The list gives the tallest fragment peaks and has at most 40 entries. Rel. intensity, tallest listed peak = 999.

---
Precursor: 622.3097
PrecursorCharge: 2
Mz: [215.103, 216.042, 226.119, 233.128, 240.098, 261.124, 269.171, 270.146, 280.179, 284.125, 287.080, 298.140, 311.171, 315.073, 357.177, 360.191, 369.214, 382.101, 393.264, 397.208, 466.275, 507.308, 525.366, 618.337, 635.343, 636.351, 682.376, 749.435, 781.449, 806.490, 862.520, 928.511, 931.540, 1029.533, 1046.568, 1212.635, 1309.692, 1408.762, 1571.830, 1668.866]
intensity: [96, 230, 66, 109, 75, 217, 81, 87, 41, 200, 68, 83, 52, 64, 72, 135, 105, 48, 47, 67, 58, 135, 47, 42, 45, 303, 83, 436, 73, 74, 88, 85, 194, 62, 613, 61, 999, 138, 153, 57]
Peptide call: VDS[Phospho]LLENLEK[Label:2H(4)], 0.99
Share of listed intensity explained: 43%; Backbone bonds with an ion: 7 of 9; Precursor neutral mass: 1242.605 Da
Explained peaks: 280.179 y2, 393.264 y3, 507.308 y4, 636.351 y5, 749.435 y6, 862.520 y7, 215.103 b2, 382.101 b3, 618.337 y5-18, 931.540 y8-98, 466.275 y8-98^2+, 1046.568 y9-98, 284.125 b3-98, 397.208 b4-98, 357.177 internal-LEN

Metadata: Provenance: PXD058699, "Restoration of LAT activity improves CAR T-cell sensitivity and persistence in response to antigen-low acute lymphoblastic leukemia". Species of origin: Homo sapiens. Enzyme used for proteolysis: trypsin. The mass spectrometer was Q Exactive HF-X. Where isotope peaks gave a fragment's charge, it was converted to its singly charged m/z.